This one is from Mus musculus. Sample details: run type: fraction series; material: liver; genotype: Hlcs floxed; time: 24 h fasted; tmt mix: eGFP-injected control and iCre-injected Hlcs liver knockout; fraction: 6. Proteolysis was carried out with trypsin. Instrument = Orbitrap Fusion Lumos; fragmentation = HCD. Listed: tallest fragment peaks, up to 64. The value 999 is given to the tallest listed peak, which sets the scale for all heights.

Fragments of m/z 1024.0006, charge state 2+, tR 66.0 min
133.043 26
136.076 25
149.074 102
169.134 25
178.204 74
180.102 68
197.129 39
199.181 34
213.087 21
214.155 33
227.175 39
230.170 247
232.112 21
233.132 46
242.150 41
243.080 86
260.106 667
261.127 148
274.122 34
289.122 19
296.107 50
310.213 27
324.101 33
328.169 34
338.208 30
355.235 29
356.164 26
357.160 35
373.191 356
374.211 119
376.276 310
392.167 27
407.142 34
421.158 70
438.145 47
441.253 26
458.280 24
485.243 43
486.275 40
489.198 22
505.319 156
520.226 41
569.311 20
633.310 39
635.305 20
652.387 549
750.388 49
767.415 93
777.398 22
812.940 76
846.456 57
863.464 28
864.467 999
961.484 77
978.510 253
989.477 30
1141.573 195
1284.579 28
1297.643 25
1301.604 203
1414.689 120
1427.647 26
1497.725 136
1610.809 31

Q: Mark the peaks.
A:
m/z 376.28: y1
m/z 505.32: y2
m/z 652.39: y3
m/z 767.42: y4
m/z 864.47: y5
m/z 978.51: y6
m/z 1141.57: y7
m/z 1301.60: y8
m/z 1414.69: y9
m/z 260.11: b2
m/z 373.19: b3
m/z 486.28: b4
m/z 633.31: b5
m/z 750.39: y4-17
m/z 846.46: y5-18
m/z 961.48: y6-17
m/z 1284.58: y8-17
m/z 1497.73: y10-64
m/z 1610.81: y11-64
m/z 243.08: b2-17
m/z 356.16: b3-17
m/z 569.31: b5-64
m/z 232.11: a2
m/z 458.28: a4
m/z 199.18: internal LI-28
m/z 213.09: internal PD
m/z 214.16: internal QL-28
m/z 227.18: internal LI
m/z 233.13: internal IM[+15.9949]-28
m/z 242.15: internal QL
m/z 261.13: internal IM[+15.9949]
m/z 274.12: internal LC[+57.0215]
m/z 296.11: internal C[+57.0215]Y-28
m/z 324.10: internal C[+57.0215]Y
m/z 355.24: internal QLI
m/z 374.21: internal LIM[+15.9949]
m/z 421.16: internal M[+15.9949]LC[+57.0215]
m/z 438.15: internal C[+57.0215]YN
m/z 489.20: internal PDFE
m/z 133.04: C(cam) immonium
m/z 136.08: Y immonium
m/z 230.17: cleaved tag

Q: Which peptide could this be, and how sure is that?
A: MQLIM[+15.9949]LC[+57.0215]YNPDFEK[+229.1629] (0.99)

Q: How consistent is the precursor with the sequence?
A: The m/z should be 1023.9986 in theory, so the error is +1.9 ppm.

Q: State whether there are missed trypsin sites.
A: No, none.